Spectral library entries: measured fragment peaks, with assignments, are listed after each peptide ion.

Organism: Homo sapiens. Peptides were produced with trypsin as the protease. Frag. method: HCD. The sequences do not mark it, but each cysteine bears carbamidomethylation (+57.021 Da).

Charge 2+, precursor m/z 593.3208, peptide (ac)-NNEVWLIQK
687.42 100.0 y(5)
786.49 62.4 y(6)
275.17 36.1 y(2)
915.53 34.7 y(7)
147.11 33.9 y(1)
400.15 31.5 b(3)
129.10 29.7 y(1)-H2O
201.12 28.2 EV-CO internal
388.26 27.4 y(3)
501.34 26.6 y(4)
258.15 22.5 y(2)-NH3
120.08 21.5
254.08 20.8 b(2)-NH3
253.09 20.7 b(2)-H2O
159.09 18.9 imm. W
383.12 18.2 b(3)-NH3
271.11 17.1 b(2)
229.12 17.0 EV internal
136.08 15.9
844.43 15.7
257.16 15.5 y(2)-H2O
175.12 14.0
398.21 13.3
399.24 12.9 VWL internal
199.18 11.7 LI-CO internal
957.51 11.2
130.09 10.8 y(1)-NH3
102.06 10.5 imm. E
300.17 10.4 WL internal
172.07 9.6
341.11 9.4
595.77 9.4
129.07 9.3 a(1)
375.24 9.1
227.18 8.8 LI internal
436.19 8.7
110.07 8.6
481.81 8.5
184.07 8.4
680.83 8.2
Confidence: 0.99

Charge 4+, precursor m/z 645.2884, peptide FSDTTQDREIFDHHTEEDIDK
120.08 100.0 imm. F
811.02 46.9 y(20)+++
782.01 43.0 y(19)+++
207.11 24.5 a(2)
562.25 15.3 y(9)++
743.67 14.0 y(18)+++
235.11 13.4 b(2)
805.02 11.9
776.01 8.1
147.11 6.6 y(1)
849.38 6.2 y(7)
493.72 5.9 y(8)++
375.22 5.5 y(3)
709.99 5.5 y(17)+++
262.14 5.4 y(2)
110.07 5.4 imm. H
162.09 4.6
814.35 3.6
129.10 3.4 y(1)-H2O
641.03 3.4 prec-NH3++++
986.44 3.2 y(8)
985.41 3.1
130.09 2.9 y(1)-NH3
103.05 2.8
1221.53 2.7
1308.56 2.7
1099.96 2.5
640.79 2.4 prec-H2O++++
737.67 2.3
1142.98 2.3
1028.92 2.2
332.12 2.2 b(3)-H2O
748.33 1.8 y(6)
553.25 1.8 y(9)-H2O++
350.13 1.7 b(3)
1099.46 1.6
1085.96 1.6
704.32 1.5
799.02 1.4
1041.95 1.4
Confidence: 0.99

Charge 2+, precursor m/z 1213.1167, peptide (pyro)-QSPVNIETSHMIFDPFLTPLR
843.51 100.0 y(7)
1582.73 34.1 b(14)
622.32 19.9 b(6)
1105.60 19.5 y(9)
1204.60 14.1 prec-NH3++
1349.73 14.0 y(11)
509.24 13.5 b(5)
311.17 12.8 PVN internal
1218.68 12.0 y(10)
385.26 9.8 y(3)
1205.09 9.5
1350.75 8.7
1320.63 8.6 b(12)
1803.91 8.5 y(15)
1207.56 8.4 b(11)
1573.83 8.3 y(13)
1675.87 8.3
1486.79 8.3 y(12)
486.30 7.8 y(4)
958.54 7.6 y(8)
1076.51 7.4 b(10)
1058.49 7.2 b(10)-H2O
1674.89 7.1 y(14)
1204.12 7.0 prec-H2O++
1219.71 6.9
959.52 5.9
1016.02 5.4 y(17)++
1208.54 5.3
1114.59 5.1
1467.71 4.5 b(13)
1558.82 4.3
395.19 4.2 b(4)
368.23 2.5 y(3)-NH3
1179.57 2.4
1940.90 2.3
510.23 2.2
175.12 2.2 y(1)
644.29 2.2
1351.74 2.1
893.45 2.0 y(15)-H2O++
Confidence: 0.99